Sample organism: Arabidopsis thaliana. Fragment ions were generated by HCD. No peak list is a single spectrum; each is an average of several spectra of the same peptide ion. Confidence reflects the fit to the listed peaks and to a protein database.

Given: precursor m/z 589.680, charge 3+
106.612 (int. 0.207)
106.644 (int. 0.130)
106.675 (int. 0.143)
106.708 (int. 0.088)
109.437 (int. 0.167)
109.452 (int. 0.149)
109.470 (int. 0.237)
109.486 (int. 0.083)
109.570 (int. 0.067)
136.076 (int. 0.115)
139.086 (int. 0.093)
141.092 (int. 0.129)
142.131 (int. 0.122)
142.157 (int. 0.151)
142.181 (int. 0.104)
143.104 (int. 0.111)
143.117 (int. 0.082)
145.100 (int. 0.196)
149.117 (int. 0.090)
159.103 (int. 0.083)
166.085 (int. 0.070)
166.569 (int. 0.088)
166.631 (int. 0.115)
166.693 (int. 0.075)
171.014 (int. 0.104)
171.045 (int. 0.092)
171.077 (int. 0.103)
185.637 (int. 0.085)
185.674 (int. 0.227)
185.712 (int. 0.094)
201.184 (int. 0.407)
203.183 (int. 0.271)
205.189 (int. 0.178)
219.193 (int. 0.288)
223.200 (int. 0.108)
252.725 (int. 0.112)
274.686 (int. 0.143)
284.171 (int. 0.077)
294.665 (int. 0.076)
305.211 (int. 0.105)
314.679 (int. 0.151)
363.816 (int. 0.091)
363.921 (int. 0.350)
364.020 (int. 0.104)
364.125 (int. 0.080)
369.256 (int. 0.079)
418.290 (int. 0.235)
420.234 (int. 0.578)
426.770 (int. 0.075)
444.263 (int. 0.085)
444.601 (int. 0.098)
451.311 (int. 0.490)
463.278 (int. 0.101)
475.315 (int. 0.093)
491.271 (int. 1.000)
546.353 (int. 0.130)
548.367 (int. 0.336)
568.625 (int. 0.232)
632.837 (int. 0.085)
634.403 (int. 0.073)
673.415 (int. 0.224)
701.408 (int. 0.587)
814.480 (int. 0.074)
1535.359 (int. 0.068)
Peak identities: [(451.311, "y1"), (548.367, "y2"), (274.686, "y2(2+)"), (420.234, "b1"), (491.271, "b2"), (701.408, "b4"), (814.480, "b5"), (463.278, "a2"), (673.415, "a4"), (305.211, "intact tag")]
Best match: [iTRAQ8plex]-DAPIIGSFNPK[iTRAQ8plex]
Reliability: confident
Modifications: an iTRAQ 8-plex tag on the N-terminus and an iTRAQ 8-plex tag on K11
Backbone bonds with an ion: 6 of 10